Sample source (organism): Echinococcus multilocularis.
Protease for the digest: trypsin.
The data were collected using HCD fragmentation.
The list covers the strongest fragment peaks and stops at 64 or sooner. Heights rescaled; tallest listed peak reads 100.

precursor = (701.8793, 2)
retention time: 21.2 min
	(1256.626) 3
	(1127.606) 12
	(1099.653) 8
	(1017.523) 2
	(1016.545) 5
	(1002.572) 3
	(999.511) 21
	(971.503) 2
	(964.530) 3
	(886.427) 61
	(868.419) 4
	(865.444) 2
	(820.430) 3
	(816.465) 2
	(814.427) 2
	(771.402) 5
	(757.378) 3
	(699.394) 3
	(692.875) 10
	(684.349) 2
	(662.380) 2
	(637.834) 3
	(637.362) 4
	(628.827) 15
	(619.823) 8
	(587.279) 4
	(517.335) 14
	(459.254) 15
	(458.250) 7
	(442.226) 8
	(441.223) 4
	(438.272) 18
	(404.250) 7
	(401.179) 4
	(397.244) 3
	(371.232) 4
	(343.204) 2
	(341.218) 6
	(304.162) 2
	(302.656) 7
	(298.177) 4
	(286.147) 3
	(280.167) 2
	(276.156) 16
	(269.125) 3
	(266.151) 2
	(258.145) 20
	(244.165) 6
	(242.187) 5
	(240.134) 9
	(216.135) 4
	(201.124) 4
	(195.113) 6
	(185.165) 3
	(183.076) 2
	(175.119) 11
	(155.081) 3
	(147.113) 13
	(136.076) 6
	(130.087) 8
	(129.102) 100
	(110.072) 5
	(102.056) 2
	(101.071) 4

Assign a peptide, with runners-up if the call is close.
ERDSVLADLKEK (prob. 99%)

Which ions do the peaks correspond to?
a1+ = 102.056 | y1-H2O+ = 129.102 | y1-NH3+ = 130.087 | y1+ = 147.113 | internal LK = 242.187 | y2-H2O+ = 258.145 | b2-NH3+ = 269.125 | y2+ = 276.156 | internal LKE = 371.232 | b3+ = 401.179 | y3+ = 404.250 | y4+ = 517.335 | b5+ = 587.279 | b11-H2O++ = 619.823 | b11++ = 628.827 | y11++ = 637.362 | p-H2O++ = 692.875 | b7+ = 771.402 | b8-H2O+ = 868.419 | b8+ = 886.427 | b9+ = 999.511 | b10+ = 1127.606

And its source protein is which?
alanine transaminase (EmuJ_000317500, A0A068XV98), residues 412 to 423.

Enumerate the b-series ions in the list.
b3, b5, b7, b8, b9, b10 and b11.

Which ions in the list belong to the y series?
y1, y2, y3, y4 and y11.